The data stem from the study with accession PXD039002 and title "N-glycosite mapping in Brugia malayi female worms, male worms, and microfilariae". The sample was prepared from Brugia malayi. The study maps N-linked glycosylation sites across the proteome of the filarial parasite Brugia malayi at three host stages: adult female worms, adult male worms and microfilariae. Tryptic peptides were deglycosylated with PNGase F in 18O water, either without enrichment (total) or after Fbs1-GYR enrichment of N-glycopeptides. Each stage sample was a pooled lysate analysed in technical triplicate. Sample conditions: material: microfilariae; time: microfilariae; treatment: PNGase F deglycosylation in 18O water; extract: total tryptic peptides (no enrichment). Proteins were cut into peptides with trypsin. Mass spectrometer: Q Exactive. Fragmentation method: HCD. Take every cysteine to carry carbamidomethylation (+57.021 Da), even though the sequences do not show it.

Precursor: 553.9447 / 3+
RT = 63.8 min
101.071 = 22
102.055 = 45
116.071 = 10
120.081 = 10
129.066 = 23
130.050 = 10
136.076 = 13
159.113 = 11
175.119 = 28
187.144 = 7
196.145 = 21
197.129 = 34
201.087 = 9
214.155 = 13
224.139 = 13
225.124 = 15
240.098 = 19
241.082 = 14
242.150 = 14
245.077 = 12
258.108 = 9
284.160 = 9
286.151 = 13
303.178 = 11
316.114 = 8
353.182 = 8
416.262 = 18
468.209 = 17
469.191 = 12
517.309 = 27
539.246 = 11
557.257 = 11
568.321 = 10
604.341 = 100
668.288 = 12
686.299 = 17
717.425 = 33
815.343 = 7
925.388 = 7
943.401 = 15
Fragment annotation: {"175.119": "y1", "303.178": "y2", "416.262": "y3", "517.309": "y4", "604.341": "y5", "717.425": "y6", "242.150": "b2", "557.257": "b5", "686.299": "b6", "815.343": "b7", "943.401": "b8", "286.151": "y2-NH3", "224.139": "b2-H2O", "225.124": "b2-NH3", "353.182": "b3-H2O", "468.209": "b4-H2O", "469.191": "b4-NH3", "539.246": "b5-H2O", "668.288": "b6-H2O", "925.388": "b8-H2O", "101.071": "a1", "214.155": "a2", "201.087": "internal-AE", "240.098": "internal-EQ-H2O", "245.077": "internal-ED", "258.108": "internal-EQ", "316.114": "internal-EDA", "102.055": "E immonium"}
First choice: QLEDAEEQISTLQR, 0.99
PTMs: none
Chemical formula: C68H114N20O28
Explained intensity: 75%
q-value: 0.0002
Neutral mass: 1658.812 Da
Residues the ladder does not order: Q1-L2, E3-A5